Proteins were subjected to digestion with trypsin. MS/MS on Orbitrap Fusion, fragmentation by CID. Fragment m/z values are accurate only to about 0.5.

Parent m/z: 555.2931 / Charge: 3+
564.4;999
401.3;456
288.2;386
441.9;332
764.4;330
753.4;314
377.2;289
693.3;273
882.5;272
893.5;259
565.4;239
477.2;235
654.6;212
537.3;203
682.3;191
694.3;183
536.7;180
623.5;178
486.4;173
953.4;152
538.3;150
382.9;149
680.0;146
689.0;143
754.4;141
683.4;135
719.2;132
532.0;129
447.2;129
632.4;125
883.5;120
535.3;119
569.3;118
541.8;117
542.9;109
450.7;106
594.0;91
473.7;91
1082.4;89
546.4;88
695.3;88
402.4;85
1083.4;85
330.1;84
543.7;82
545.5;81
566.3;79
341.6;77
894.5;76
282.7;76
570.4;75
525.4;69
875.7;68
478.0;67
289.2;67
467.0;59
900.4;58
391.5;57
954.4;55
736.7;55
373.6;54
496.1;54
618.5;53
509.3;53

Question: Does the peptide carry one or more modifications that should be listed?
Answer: No, none.

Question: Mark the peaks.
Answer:
ion	m/z
y(2) +LR	288.2
y(3) +L	401.3
y(4) +Y	564.4
y(4)++	282.7
y(5) +E	693.3
y(6) +A	764.4
y(6)++	382.9
y(7) +E	893.5
y(7)++	447.2
b(7)	900.4
b(7)++	450.7
b(8)++ +A	486.4
b(10)++ +EY	632.4
b(11)++ +L	689.0
y(4)-H2O	546.4
b(4)-H2O	569.3
b(5)-H2O	682.3
b(6)-H2O	753.4
b(6)-H2O++	377.2
b(7)-H2O++	441.9
b(9)-H2O++	541.8
b(10)-H2O++	623.5
b(11)-H2O++	680.0
y(3) iso1	402.4
y(4) iso1	565.4
b(6)-H2O iso1	754.4
y(7) iso1	894.5

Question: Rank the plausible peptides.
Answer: EDWRLAEAEYLLR - high

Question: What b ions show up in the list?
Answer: b7, b8, b10 and b11.

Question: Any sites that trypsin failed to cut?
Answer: 1, after R4.

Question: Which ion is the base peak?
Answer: The annotation at m/z 564.4 is y(4), which stands for the last 4 residues (YLLR), charge 1+.